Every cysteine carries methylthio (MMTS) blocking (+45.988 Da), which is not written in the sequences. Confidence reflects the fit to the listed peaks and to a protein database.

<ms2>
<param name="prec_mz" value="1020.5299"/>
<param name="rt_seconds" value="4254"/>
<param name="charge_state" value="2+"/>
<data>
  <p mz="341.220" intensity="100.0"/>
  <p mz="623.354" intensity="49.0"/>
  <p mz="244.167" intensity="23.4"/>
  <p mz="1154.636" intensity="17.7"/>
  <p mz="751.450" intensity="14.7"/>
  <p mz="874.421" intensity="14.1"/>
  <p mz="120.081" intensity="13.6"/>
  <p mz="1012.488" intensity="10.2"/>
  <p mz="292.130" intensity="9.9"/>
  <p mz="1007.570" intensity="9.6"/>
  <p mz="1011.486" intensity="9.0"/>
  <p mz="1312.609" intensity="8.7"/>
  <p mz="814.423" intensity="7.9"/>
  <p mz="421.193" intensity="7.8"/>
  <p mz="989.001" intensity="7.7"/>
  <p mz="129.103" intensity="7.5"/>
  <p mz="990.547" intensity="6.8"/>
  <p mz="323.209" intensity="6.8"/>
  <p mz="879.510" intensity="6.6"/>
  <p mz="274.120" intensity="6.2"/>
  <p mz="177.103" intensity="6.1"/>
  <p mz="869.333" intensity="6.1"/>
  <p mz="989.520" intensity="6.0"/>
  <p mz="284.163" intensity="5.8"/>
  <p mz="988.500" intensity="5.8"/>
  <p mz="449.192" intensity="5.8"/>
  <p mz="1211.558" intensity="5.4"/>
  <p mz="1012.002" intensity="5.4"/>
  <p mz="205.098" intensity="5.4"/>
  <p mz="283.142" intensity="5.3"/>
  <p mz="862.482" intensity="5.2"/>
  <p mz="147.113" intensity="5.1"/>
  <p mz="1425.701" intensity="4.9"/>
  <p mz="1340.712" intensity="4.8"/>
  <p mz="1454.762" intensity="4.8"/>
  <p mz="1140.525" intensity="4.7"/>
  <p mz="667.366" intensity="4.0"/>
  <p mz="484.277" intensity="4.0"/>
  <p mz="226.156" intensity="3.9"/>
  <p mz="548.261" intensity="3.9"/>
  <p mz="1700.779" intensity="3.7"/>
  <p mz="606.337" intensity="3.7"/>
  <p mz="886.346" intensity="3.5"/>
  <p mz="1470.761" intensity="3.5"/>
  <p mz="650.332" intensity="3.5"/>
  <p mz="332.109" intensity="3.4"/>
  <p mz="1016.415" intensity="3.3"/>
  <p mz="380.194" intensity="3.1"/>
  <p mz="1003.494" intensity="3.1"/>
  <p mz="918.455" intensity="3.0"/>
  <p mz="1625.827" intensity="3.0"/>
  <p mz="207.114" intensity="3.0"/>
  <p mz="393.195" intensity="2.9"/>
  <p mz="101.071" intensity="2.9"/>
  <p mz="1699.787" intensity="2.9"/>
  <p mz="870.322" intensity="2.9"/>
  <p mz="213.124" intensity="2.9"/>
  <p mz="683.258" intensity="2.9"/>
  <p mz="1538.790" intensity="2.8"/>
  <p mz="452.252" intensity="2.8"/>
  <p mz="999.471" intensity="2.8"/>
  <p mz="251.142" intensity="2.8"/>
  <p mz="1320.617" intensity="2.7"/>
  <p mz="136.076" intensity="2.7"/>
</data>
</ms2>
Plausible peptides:
1) STLLSLLTAEHPQSWNSR, fairly confident
Precursor mass error: +0.8 ppm
Matched intensity: 24%
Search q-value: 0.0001
From protein: Uncharacterized ABC transporter ATP-binding protein YDR061W (YDR061W, Q12298)
Residues: 346-363
Observed mass: 2039.045 Da
Peaks accounted for: imm(Q) = 101.071; b3-H2O+ = 284.163; b5-H2O+ = 484.277; b12-H2O++ = 623.354; y7+ = 874.421; y8+ = 1011.486; y8+ isotope = 1012.488; y9+ = 1140.525; y10+ = 1211.558; y11+ = 1312.609; y12+ = 1425.701; y13+ = 1538.790; y14+ = 1625.827

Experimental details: The sample was taken from Saccharomyces cerevisiae. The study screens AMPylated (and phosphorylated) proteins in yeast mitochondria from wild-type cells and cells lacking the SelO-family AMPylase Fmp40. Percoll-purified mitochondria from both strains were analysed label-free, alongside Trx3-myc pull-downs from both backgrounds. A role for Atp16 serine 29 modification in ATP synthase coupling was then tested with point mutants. Experimental condition: material: mitochondria; method: Orbitrap Exploris 480, DDA positive mode. Cleaved with trypsin.